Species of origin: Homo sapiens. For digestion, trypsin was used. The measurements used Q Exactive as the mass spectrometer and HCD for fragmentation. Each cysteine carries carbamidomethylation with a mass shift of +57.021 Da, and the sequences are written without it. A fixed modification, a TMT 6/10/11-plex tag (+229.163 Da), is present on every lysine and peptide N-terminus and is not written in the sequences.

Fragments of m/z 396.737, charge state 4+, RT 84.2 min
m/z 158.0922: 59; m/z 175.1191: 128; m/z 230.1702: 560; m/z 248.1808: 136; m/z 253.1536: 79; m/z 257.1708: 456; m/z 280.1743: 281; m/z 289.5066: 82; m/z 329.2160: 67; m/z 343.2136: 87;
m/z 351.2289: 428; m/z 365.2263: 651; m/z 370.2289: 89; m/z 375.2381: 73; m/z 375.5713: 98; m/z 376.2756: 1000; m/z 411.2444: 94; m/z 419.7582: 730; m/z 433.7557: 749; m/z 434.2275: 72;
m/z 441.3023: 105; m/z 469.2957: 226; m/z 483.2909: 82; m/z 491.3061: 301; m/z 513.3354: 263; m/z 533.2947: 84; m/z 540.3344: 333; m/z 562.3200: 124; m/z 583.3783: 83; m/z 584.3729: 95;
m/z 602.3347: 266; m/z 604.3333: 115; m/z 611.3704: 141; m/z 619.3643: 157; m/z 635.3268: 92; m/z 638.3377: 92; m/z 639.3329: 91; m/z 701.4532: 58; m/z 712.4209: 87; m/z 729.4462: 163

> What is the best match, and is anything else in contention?
RLTEHVQDK
Confidence in the match: 99%

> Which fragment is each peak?
mz,ion
230.1702,whole tag
289.5066,b5^3+
365.2263,b4^2+
376.2756,y1
433.7557,b5^2+
483.2909,b6^2+
491.3061,y2
583.3783,b3-NH3
602.3347,y3-NH3
619.3643,y3
701.4532,a4
712.4209,b4-NH3
729.4462,b4

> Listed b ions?
b4, b5 and b6.

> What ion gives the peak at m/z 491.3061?
At m/z 491.3061 the ion is y2, which denotes the last 2 residues (DK), charge 1+.

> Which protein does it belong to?
Glycerol-3-phosphate acyltransferase 4 (GPAT4, Q86UL3), residues 304 to 312.